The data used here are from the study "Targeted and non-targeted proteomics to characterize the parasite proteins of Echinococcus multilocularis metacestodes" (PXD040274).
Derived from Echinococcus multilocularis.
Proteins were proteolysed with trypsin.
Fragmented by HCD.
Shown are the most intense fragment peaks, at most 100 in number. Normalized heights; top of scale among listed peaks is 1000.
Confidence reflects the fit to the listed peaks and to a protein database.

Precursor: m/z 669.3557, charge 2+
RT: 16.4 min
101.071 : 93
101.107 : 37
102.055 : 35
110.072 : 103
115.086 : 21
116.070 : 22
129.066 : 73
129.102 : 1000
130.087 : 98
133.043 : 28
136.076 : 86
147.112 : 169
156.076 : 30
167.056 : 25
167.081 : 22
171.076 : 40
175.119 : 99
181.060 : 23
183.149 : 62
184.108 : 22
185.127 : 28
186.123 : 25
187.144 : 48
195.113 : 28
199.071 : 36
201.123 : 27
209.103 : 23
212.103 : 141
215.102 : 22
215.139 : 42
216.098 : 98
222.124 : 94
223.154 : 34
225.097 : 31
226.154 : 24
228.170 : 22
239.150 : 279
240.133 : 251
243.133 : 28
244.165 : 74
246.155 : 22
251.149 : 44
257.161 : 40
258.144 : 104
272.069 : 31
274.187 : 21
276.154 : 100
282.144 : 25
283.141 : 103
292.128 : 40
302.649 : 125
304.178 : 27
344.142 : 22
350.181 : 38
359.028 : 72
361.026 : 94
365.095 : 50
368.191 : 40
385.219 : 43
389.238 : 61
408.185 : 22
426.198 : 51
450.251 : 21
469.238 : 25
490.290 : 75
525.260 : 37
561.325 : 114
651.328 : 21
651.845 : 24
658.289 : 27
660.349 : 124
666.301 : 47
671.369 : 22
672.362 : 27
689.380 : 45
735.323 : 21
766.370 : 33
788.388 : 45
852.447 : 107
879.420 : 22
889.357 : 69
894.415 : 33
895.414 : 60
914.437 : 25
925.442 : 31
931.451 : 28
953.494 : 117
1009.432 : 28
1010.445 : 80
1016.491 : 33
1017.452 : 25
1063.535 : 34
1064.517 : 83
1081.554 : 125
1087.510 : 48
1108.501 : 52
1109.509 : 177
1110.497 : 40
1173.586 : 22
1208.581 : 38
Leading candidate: QKQTYQATLEK, high, 99%
Modifications: none | Molecular formula: C58H96N16O20 | Calculated mass: 1336.6987 Da | Mass error: -1.4 ppm | Protein: Tropomyosin 2 (tpm2, B8ZWJ6) | Location: 184-194 | Protein's organism: Echinococcus multilocularis | Precursor neutral mass: 1336.697 Da
Fragment matches: 101.071 = a1, 101.107 = imm. K, 102.055 = imm. E, 129.102 = y1-H2O, 130.087 = y1-NH3, 136.076 = imm. Y, 147.112 = y1, 239.150 = b2-H2O, 240.133 = b2-NH3, 257.161 = b2, 258.144 = y2-H2O, 276.154 = y2, 368.191 = b3-NH3, 385.219 = b3, 389.238 = y3, 469.238 = b4-NH3, 490.290 = y4, 561.325 = y5, 660.349 = prec-H2O²⁺, 671.369 = y6-H2O, 672.362 = y6-NH3, 689.380 = y6, 852.447 = y7, 953.494 = y8, 1063.535 = y9-H2O, 1064.517 = y9-NH3, 1081.554 = y9, 1173.586 = b10-H2O